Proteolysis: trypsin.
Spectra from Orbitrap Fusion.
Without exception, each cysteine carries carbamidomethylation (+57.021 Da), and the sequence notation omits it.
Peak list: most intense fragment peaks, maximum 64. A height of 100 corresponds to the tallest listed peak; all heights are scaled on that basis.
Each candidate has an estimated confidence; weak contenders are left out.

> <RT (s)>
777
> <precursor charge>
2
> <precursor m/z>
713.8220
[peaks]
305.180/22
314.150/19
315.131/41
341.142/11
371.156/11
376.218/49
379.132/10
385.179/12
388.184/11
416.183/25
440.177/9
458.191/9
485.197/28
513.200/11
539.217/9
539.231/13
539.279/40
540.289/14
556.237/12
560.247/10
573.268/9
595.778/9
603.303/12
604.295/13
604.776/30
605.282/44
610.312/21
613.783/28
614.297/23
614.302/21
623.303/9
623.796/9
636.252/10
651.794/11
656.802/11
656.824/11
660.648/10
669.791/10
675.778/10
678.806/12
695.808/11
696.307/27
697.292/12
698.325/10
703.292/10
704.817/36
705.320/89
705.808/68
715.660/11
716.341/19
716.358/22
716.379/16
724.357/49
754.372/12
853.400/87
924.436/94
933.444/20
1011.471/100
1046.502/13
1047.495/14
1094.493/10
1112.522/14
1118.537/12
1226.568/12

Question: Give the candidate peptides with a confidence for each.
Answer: AENTSAENAYATGK (confidence 0.99)

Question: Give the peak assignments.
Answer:
1011.471: y10
924.436: y9
705.320: prec-NH3^2
853.400: y8
376.218: y4
724.357: y7
605.282: y12-H2O^2 13C
315.131: b3
539.279: y5
704.817: prec-H2O^2
604.776: y12-H2O^2
613.783: y12^2
485.197: b5-H2O
416.183: b4
305.180: y3
610.312: y6
1112.522: y11
556.237: b6-H2O
1226.568: y12
388.184: a4
1094.493: y11-H2O
703.292: b7
669.791: y13-NH3^2

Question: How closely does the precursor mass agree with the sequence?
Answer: The deviation from the calculated m/z of 713.8259 is -5.4 ppm.

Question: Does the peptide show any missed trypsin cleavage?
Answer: No.

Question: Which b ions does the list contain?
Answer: b3, b4 and b7.